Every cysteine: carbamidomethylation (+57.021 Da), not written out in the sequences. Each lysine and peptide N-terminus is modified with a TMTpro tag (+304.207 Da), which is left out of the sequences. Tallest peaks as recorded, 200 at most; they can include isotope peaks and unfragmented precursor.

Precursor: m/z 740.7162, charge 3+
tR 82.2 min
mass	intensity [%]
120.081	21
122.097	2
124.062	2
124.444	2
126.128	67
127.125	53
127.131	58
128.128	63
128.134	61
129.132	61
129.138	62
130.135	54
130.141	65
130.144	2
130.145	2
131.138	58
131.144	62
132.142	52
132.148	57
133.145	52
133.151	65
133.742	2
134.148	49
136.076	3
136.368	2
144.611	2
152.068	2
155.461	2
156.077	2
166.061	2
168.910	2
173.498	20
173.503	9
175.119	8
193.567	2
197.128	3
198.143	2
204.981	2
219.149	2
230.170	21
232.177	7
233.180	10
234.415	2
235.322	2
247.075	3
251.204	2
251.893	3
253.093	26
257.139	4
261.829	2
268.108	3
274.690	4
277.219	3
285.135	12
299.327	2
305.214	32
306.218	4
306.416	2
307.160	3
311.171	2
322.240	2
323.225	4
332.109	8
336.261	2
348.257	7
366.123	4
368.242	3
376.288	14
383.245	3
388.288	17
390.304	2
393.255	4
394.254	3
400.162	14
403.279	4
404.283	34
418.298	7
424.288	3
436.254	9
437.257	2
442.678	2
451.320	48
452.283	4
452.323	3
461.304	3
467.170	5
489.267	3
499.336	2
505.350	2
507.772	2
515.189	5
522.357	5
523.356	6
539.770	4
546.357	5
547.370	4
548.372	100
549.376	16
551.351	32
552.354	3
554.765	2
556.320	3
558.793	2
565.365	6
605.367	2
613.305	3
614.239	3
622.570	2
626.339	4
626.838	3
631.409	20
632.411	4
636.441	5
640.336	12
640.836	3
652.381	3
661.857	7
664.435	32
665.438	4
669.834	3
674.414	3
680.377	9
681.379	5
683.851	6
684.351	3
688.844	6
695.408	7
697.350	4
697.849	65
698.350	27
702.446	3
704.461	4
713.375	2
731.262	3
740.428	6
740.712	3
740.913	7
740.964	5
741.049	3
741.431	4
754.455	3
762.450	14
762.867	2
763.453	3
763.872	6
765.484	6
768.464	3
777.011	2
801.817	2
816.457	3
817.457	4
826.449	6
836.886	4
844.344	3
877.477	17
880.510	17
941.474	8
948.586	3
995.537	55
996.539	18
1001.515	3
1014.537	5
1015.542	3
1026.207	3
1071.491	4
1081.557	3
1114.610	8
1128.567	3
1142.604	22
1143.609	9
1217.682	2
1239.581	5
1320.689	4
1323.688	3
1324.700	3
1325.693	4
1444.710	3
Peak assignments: 451.320 (y1), 548.372 (y2), 274.690 (y2^2), 695.408 (y3), 826.449 (y4), 941.474 (y5), 539.770 (y6^2), 613.305 (y7^2), 404.283 (b1), 551.351 (b2), 664.435 (b3), 765.484 (b4), 880.510 (b5), 995.537 (b6), 1142.604 (b7), 640.336 (b8^2), 697.849 (b9^2), 836.886 (b11^2), 631.409 (y3-CH4SO), 762.450 (y4-CH4SO), 877.477 (y5-CH4SO), 1014.537 (y6-CH4SO), 507.772 (y6-CH4SO^2), 688.844 (b9-H2O^2), 376.288 (a1), 523.356 (a2), 636.441 (a3), 1114.610 (a7), 740.712 (precursor^3), 247.075 (DM internal), 253.093 (HD internal), 257.139 (FH-CO internal), 285.135 (FH internal), 332.109 (TDD internal), 400.162 (DFH internal), 515.189 (DDFH internal), 120.081 (imm(F)), 305.214 (tag ion), 126.128 (reporter ion), 127.125 (reporter ion), 127.131 (reporter ion), 128.128 (reporter ion), 128.134 (reporter ion), 129.132 (reporter ion), 129.138 (reporter ion), 130.135 (reporter ion), 130.141 (reporter ion), 130.144 (reporter ion), 130.145 (reporter ion), 131.138 (reporter ion), 131.144 (reporter ion), 132.142 (reporter ion), 132.148 (reporter ion), 133.145 (reporter ion), 133.151 (reporter ion), 134.148 (reporter ion), 306.218 (tag ion 13C), 452.323 (y1 13C), 549.376 (y2 13C), 552.354 (b2 13C), 632.411 (y3-CH4SO 13C), 640.836 (b8^2 13C), 665.438 (b3 13C), 698.350 (b9^2 13C), 741.049 (precursor^3 13C), 763.453 (y4-CH4SO 13C), 996.539 (b6 13C), 1015.542 (y6-CH4SO 13C), 1143.609 (b7 13C)
Potential peptides:
1. VFITDDFHDMM[Oxidation]PK (0.95)
Calculated mass: 2219.1252 Da; Cleavages seen: 12 of 12; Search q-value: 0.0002; Neutral mass: 2219.127 Da; Order taken from the database: none

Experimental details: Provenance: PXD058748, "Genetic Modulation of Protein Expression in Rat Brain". The sample was taken from Rattus norvegicus. The sample: material: whole brain. Protease for the digest: trypsin. Data were collected with HCD fragmentation on Orbitrap Fusion.